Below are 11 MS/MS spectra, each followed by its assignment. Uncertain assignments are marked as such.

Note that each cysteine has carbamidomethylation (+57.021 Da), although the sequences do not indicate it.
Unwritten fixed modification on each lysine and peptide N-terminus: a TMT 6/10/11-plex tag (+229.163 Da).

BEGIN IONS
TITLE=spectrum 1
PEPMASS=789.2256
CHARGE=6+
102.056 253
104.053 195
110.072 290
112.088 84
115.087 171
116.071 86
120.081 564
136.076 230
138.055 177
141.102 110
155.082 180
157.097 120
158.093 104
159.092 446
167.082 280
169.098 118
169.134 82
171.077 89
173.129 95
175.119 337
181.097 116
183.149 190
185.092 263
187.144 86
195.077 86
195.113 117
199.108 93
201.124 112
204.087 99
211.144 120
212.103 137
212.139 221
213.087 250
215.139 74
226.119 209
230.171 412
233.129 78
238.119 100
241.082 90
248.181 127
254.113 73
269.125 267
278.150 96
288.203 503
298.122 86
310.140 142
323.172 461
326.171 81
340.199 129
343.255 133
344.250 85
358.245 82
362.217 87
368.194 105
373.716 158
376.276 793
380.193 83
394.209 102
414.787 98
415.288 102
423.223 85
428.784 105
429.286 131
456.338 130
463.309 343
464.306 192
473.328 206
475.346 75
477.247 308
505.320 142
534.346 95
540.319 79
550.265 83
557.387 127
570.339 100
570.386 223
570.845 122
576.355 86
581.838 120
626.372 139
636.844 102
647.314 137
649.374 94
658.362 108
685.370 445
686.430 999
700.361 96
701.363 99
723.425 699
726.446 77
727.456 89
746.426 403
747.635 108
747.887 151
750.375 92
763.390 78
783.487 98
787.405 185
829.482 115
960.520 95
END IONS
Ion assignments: nothing assigned
ID: no reliable match

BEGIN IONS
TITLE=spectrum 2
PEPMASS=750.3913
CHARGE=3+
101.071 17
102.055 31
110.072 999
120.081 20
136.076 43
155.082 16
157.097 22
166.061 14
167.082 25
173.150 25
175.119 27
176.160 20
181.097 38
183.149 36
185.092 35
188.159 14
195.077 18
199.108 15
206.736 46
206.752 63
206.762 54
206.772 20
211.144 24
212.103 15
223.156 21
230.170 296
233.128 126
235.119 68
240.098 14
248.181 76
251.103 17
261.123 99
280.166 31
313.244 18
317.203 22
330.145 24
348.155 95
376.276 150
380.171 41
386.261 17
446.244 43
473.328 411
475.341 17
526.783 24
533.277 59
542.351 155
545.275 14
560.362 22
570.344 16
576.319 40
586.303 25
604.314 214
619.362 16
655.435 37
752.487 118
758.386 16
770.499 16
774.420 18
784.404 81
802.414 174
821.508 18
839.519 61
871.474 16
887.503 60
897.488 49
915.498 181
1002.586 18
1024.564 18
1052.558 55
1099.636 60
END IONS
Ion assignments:
ion	m/z
E immonium	102.055
H immonium	110.072
Y immonium	136.076
internal SP-CO	157.097
internal SP-H2O	167.082
internal PT-H2O	181.097
internal PL-CO	183.149
internal SP	185.092
internal PT	199.108
internal PL	211.144
whole tag	230.170
internal PY-CO	233.128
internal HP	235.119
internal YS	251.103
internal PY	261.123
b1	317.203
internal PYS-H2O	330.145
internal PYS	348.155
y1	376.276
b2	446.244
y2	473.328
b8^2+	526.783
b3	533.277
y3-H3PO4	542.351
a4	576.319
b4-H2O	586.303
b4	604.314
y4-H3PO4	655.435
y5-H3PO4	752.487
a6	774.420
b6-H2O	784.404
b6	802.414
y6-H3PO4	839.519
a7	887.503
b7-H2O	897.488
b7	915.498
y7-H3PO4	1002.586
a8	1024.564
b8	1052.558
y8-H3PO4	1099.636
ID: SESAPTLHPYSPLS[+79.9663]PK
Chance of being right: 0.50
Close rivals: SESAPTLHPYS[+79.9663]PLSPK, probability 0.50
Localization is not certain.

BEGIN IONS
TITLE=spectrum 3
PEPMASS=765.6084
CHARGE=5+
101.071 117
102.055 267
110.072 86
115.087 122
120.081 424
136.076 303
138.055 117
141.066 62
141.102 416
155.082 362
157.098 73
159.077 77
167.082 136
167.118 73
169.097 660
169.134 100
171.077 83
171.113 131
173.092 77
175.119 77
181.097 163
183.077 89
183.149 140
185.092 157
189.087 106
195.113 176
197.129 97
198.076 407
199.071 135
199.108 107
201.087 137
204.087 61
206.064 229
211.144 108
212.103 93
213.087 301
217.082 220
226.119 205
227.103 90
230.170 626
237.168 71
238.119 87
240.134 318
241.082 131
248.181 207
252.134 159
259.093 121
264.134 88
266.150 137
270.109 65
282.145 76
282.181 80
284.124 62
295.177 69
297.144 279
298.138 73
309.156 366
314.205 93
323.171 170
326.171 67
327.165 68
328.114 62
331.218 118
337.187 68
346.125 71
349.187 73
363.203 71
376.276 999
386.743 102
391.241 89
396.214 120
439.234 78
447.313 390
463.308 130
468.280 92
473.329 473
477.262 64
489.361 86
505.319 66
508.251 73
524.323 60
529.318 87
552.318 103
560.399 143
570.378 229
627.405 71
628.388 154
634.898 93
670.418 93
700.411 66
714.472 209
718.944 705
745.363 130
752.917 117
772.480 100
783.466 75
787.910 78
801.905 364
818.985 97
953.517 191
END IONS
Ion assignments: nothing assigned
ID: no reliable match

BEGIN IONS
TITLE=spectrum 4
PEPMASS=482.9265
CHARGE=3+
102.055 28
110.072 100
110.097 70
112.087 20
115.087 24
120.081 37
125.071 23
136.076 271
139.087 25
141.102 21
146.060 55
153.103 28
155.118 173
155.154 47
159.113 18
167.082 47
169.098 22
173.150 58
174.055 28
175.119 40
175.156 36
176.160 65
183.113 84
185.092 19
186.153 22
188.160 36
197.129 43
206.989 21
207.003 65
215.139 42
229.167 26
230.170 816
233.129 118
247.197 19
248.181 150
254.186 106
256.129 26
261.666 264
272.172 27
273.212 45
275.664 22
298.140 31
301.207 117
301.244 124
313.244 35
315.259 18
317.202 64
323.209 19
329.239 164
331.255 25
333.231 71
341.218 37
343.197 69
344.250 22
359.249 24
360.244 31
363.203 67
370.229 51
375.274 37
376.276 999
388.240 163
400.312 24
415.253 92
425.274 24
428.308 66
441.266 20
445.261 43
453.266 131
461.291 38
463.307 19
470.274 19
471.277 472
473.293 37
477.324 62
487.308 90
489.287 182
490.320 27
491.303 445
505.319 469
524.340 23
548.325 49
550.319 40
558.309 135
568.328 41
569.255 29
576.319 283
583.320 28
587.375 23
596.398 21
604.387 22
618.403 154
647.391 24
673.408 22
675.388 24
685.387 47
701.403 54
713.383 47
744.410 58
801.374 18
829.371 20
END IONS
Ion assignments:
ion	m/z
E immonium	102.055
Y immonium	136.076
whole tag	230.170
a1	273.212
b1	301.207
y1-NH3	359.249
a2	360.244
b2-H2O	370.229
y1	376.276
b2	388.240
b3-H3PO4	471.277
y2-H2O	487.308
y2	505.319
b4-H3PO4	568.328
b3	569.255
y3	618.403
a5	801.374
b5	829.371
ID: AST[+79.9663]PYIEK
Chance of being right: 0.70
Close rivals: ASTPY[+79.9663]IEK, probability 0.25
Localization is not certain.
Probably mixed in: SATSVS[+79.9663]LDK (3+), giving b3 489.287, y2 491.303, b4 576.319, y3 604.387, b5 675.388

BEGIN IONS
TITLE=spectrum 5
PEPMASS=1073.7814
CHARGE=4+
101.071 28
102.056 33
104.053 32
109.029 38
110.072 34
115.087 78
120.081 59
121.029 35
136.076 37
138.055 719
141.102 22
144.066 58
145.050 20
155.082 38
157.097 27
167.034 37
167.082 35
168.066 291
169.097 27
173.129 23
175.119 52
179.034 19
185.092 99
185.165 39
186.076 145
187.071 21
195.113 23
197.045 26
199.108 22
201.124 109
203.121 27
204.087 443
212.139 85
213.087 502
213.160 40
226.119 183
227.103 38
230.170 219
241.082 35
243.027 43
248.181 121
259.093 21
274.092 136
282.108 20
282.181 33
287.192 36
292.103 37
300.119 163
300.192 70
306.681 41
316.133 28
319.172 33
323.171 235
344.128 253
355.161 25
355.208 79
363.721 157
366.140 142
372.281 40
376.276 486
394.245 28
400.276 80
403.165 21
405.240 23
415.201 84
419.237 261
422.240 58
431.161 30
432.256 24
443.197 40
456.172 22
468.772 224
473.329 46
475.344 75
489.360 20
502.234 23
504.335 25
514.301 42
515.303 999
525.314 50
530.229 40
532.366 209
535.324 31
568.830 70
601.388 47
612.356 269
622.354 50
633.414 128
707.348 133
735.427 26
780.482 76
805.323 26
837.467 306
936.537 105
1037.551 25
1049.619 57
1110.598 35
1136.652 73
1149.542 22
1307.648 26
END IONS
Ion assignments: nothing assigned
ID: unknown

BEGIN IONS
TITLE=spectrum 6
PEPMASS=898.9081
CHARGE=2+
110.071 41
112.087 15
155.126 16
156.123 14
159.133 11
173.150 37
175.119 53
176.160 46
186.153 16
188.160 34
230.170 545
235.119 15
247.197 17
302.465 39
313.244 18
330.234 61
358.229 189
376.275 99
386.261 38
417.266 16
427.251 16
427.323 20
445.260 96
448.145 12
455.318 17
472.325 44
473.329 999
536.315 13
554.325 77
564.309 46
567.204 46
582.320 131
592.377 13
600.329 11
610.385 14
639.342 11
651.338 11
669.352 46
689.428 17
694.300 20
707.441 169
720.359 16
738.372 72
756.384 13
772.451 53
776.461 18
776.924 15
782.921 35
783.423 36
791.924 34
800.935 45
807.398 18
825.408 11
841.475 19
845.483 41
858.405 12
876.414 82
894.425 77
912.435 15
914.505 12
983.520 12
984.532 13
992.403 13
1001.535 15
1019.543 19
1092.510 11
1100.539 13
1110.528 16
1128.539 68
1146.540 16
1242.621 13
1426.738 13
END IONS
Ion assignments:
ion	m/z
H immonium	110.071
whole tag	230.170
internal PH	235.119
a1	330.234
b1	358.229
y1	376.275
a2	417.266
b2-H2O	427.251
b2	445.260
y2-H2O	455.318
y2	473.329
a3	554.325
b3-H2O	564.309
b3	582.320
y3-H2O	592.377
y3	610.385
b4-H2O	651.338
b4	669.352
y4-H2O	689.428
y4	707.441
b5-H2O	738.372
b5	756.384
y5-H3PO4	776.461
b6-H3PO4	825.408
b7-H3PO4	992.403
ID: QSHSSS[+79.9663]S[+79.9663]PHPK
Chance of being right: 0.80
Close rivals: QSHSS[+79.9663]SS[+79.9663]PHPK, probability 0.15
Localization is not certain.

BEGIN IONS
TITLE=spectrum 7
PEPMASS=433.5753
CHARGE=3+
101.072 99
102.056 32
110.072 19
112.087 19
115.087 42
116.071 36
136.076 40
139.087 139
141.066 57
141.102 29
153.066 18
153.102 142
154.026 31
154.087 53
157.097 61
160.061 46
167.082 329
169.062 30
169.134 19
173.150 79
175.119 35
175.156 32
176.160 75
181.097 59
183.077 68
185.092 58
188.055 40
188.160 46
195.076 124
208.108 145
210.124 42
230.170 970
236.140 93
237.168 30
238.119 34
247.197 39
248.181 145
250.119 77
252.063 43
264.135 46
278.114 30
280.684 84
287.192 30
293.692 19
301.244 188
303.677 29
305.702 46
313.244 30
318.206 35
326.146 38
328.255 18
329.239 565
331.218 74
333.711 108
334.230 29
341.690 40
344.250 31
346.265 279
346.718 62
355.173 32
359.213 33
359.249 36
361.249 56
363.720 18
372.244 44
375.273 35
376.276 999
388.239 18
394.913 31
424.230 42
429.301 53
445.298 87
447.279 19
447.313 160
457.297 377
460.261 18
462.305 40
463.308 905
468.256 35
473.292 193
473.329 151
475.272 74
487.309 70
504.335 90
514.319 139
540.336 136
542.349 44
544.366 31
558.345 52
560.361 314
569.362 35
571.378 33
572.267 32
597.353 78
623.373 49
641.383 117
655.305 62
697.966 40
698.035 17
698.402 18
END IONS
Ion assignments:
ion	m/z
Q immonium	101.072
whole tag	230.170
y3^2+	280.684
a1	301.244
b1	329.239
y1-NH3	359.249
y1	376.276
a2	429.301
y2-H2O	445.298
b2	457.297
y2	463.308
b3-H2O	540.336
y3-H2O	542.349
b3	558.345
y3	560.361
b4-H3PO4	641.383
ID: VQTT[+79.9663]PSK
Chance of being right: 0.95
Close rivals: VQT[+79.9663]TPSK, probability 0.05
Localization is not certain.
Mods: phosphorylation on T4; Monoisotopic mass: 1297.7049 Da

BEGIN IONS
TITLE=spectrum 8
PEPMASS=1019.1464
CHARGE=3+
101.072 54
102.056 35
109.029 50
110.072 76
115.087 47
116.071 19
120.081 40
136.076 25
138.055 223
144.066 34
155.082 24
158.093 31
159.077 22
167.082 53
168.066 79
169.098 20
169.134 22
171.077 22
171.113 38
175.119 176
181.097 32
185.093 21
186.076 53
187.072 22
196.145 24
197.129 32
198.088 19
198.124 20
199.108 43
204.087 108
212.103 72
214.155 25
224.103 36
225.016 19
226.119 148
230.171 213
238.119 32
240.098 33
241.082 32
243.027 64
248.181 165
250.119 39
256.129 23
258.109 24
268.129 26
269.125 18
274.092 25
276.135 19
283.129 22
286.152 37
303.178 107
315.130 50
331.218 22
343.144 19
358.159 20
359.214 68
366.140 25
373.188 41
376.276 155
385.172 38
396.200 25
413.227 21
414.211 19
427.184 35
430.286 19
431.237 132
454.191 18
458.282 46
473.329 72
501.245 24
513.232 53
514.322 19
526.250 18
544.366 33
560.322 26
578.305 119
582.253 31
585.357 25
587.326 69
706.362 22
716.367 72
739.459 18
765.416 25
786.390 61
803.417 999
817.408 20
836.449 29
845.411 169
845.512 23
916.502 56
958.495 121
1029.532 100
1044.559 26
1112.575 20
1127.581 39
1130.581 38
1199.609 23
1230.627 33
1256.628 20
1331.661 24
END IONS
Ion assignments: nothing assigned
ID: not identified

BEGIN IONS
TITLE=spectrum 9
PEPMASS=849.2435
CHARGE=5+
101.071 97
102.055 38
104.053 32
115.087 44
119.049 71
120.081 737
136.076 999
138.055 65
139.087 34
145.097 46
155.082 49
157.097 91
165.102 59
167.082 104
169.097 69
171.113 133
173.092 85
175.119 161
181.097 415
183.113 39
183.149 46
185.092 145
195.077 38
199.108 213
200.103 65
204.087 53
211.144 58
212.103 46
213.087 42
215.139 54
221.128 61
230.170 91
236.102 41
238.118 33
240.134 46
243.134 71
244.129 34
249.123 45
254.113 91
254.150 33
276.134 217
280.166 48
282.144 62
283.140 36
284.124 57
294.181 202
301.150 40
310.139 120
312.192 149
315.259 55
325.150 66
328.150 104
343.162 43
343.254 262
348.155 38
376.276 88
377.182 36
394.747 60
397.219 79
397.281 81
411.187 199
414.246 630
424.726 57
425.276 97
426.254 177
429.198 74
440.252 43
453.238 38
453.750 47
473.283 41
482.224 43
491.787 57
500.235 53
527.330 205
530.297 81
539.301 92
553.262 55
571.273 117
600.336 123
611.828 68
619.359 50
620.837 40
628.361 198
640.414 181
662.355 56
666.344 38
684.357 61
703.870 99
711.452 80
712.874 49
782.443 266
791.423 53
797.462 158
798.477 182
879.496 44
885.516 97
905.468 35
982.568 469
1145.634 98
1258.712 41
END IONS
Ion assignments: nothing assigned
ID: unknown

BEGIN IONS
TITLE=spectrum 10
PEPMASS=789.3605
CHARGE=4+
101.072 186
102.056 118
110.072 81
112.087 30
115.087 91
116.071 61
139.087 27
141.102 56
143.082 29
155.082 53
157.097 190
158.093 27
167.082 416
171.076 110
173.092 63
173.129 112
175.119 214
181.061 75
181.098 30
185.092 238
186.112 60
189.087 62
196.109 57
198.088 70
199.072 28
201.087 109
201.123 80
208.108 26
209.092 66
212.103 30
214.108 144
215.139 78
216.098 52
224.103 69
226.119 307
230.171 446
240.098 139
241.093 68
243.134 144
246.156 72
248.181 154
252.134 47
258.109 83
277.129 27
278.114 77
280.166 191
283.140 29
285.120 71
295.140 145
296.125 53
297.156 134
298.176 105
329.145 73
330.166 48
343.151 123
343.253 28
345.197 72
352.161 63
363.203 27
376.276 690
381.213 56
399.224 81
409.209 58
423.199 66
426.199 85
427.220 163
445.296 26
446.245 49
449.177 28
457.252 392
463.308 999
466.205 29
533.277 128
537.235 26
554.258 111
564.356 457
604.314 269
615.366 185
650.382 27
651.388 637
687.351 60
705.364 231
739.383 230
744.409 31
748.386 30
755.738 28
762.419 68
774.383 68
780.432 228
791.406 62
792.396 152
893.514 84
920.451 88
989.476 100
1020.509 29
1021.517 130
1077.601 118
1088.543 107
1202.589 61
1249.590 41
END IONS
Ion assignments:
ion	m/z
Q immonium	101.072
E immonium	102.056
whole tag	230.171
internal PSL-H2O	280.166
internal PQA	297.156
internal PSL	298.176
internal QAE	329.145
internal SLE	330.166
b1	345.197
y1	376.276
internal PQAE	426.199
internal PSLE	427.220
y2-H2O	445.296
b2	446.245
y2	463.308
b3	533.277
internal PQAEQ	554.258
y3	564.356
b4	604.314
y4	651.388
b5-H2O	687.351
b5	705.364
y5-H2O	762.419
b6-H2O	774.383
y5	780.432
b6	792.396
y6	893.514
b7	920.451
b8-H3PO4	989.476
y8	1077.601
b9-H3PO4	1088.543
b10-H3PO4	1202.589
ID: DTSATSQS[+79.9663]VNGS[+79.9663]PQAEQPSLESTSK
Chance of being right: 0.98
Mods: phosphorylation on S8 and phosphorylation on S12; Monoisotopic mass: 3153.4158 Da

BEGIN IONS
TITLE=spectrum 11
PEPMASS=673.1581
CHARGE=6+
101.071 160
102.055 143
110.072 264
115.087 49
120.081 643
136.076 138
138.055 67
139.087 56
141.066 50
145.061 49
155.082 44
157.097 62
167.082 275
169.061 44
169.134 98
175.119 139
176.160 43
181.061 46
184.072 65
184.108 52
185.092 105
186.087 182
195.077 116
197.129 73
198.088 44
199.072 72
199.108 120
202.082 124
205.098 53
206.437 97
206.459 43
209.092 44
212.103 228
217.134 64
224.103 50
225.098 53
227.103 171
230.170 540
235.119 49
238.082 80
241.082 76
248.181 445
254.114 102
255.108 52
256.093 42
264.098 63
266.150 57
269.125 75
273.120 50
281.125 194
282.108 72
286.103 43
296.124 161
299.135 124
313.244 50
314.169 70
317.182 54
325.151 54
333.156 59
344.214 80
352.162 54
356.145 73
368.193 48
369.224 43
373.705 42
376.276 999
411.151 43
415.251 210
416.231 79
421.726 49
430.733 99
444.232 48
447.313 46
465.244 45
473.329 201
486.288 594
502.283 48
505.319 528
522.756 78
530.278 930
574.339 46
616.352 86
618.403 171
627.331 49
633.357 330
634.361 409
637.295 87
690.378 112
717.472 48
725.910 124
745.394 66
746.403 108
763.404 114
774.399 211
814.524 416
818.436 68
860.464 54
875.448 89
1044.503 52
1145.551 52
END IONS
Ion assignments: nothing assigned
ID: none found

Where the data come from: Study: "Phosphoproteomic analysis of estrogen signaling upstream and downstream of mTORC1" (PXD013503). The biological material was derived from Homo sapiens. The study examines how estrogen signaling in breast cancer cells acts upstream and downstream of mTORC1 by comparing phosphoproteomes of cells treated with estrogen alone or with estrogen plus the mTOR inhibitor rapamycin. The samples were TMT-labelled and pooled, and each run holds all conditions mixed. Recorded on Q Exactive.